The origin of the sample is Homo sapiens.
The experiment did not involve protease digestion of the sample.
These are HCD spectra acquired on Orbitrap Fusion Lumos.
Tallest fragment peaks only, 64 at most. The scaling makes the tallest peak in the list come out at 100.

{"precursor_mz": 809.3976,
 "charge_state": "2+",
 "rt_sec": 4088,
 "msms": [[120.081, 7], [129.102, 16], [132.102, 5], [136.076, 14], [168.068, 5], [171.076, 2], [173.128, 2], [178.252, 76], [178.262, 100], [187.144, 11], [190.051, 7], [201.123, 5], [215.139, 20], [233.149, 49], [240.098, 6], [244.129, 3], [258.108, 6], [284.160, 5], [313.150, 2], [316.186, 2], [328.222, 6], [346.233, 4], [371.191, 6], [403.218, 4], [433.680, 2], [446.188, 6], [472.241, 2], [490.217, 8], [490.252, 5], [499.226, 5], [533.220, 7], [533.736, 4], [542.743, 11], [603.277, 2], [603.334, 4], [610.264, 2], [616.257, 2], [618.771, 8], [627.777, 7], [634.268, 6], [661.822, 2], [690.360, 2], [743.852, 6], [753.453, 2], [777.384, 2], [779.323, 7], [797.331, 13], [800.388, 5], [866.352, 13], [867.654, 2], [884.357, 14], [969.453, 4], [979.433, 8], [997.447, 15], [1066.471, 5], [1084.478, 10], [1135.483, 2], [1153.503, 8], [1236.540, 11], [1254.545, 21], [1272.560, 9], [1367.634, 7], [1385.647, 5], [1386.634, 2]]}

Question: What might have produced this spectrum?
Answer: DSKDSTYSLSSTLTL [0.99]

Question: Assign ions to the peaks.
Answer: [(132.102, "y1"), (136.076, "immonium Y"), (173.128, "internal SL-CO"), (201.123, "internal SL"), (215.139, "y2-H2O"), (233.149, "y2"), (244.129, "internal KD"), (313.150, "b3-H2O"), (316.186, "internal TLT"), (328.222, "y3-H2O"), (346.233, "y3"), (403.218, "internal STLT"), (433.680, "b8-H2O^2+"), (446.188, "b4"), (490.217, "b9-H2O^2+"), (499.226, "b9^2+"), (533.220, "b5"), (533.736, "b10-H2O^2+"), (542.743, "b10^2+"), (603.334, "y6-H2O"), (616.257, "b6-H2O"), (627.777, "b12-H2O^2+"), (634.268, "b6"), (743.852, "b14^2+"), (779.323, "b7-H2O"), (797.331, "b7"), (800.388, "precursor-H2O^2+"), (866.352, "b8-H2O"), (884.357, "b8"), (969.453, "a9"), (979.433, "b9-H2O"), (997.447, "b9"), (1066.471, "b10-H2O"), (1084.478, "b10"), (1153.503, "b11-H2O"), (1254.545, "b12-H2O"), (1272.560, "b12"), (1367.634, "b13-H2O"), (1385.647, "b13")]

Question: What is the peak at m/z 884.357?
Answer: The signal at m/z 884.357 corresponds to b8, namely the first 8 residues (DSKDSTYS), charge 1+.

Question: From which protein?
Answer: Immunoglobulin kappa constant (IGKC, P01834), residues 60 to 74; the same sequence is also encoded elsewhere (other genes: 1).

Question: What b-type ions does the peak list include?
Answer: b4, b5, b6, b7, b8, b9, b10, b12, b13 and b14.